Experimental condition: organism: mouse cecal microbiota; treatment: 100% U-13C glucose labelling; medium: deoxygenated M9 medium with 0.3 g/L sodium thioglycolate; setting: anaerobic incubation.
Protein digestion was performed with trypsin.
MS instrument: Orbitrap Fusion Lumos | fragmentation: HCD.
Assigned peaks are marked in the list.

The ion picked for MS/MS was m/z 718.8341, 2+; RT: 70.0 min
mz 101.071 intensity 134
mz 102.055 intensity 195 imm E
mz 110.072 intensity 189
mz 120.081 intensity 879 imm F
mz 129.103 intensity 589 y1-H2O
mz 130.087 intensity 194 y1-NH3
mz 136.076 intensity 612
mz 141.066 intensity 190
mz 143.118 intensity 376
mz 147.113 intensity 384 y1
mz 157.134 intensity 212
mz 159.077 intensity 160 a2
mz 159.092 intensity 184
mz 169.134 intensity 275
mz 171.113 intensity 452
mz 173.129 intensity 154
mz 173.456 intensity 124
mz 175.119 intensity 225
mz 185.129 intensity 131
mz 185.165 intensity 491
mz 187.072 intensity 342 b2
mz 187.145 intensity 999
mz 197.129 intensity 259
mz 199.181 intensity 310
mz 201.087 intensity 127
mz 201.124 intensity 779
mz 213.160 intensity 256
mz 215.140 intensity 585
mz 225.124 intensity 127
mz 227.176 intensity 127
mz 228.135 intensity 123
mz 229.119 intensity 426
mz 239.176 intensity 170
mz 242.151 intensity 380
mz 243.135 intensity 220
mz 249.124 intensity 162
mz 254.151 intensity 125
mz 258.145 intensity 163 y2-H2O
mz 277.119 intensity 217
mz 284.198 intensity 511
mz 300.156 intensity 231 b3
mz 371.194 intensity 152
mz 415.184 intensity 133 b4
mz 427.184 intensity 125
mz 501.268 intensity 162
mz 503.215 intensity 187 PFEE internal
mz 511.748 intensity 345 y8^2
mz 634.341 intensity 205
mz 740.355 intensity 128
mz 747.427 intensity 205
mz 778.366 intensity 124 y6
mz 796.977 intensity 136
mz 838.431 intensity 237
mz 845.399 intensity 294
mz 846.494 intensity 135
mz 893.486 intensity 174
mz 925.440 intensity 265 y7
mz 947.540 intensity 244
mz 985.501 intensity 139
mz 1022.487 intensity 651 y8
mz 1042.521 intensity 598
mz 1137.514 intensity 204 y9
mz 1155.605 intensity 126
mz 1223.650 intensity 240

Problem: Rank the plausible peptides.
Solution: ADIDPFEEIMEK [very strong, 99%]
Apparently also in the isolation window: TIFETVLSVDSVK/2 at m/z 719.39, with 215.140 (b2); 634.341 (y6); 747.427 (y7); 846.494 (y8); 947.540 (y9); 1223.650 (y11)